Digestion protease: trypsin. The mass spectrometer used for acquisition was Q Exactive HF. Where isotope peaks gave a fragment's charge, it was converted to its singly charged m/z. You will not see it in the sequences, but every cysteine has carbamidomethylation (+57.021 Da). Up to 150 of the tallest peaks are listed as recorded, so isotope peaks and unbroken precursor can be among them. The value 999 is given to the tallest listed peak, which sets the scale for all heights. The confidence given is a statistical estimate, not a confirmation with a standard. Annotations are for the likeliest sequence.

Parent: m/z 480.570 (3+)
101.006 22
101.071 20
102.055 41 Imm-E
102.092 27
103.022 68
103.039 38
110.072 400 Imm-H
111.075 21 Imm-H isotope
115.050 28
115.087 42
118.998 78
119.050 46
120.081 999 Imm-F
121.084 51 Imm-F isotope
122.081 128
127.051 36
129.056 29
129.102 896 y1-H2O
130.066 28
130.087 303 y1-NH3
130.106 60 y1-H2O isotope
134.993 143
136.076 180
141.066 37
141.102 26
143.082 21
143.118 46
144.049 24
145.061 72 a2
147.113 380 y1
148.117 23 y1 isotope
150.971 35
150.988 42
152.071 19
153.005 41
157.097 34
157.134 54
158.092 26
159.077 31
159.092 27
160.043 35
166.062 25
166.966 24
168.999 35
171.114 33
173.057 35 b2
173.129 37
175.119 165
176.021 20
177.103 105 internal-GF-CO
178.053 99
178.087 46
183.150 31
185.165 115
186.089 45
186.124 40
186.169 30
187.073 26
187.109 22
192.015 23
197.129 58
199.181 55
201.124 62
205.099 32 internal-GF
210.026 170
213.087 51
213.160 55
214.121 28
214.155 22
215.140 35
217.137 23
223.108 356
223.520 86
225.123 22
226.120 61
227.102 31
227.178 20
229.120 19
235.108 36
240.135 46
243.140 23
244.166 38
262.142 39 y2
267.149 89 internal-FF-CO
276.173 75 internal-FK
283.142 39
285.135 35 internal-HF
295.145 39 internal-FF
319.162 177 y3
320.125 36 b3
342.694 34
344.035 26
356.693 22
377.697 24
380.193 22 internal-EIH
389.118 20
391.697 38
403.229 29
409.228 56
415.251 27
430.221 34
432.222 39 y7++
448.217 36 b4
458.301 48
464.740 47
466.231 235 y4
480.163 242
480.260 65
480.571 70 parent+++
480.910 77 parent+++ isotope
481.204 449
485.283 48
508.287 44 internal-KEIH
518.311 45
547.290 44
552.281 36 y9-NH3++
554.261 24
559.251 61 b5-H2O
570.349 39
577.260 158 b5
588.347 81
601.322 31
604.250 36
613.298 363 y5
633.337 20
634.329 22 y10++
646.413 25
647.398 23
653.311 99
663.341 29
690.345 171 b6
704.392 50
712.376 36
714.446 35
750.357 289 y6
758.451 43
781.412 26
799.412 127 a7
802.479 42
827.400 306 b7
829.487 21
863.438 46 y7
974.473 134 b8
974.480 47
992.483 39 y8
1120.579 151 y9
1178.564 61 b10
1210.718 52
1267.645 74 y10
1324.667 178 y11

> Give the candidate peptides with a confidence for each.
1. DGFKEIHFFGDK	confident

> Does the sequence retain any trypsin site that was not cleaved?
Cleavage did not occur after K4; the total is 1.

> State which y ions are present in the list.
y1, y2, y3, y4, y5, y6, y7, y8, y9, y10 and y11.

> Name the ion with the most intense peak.
m/z 120.081: Imm-F, the immonium ion of phenylalanine.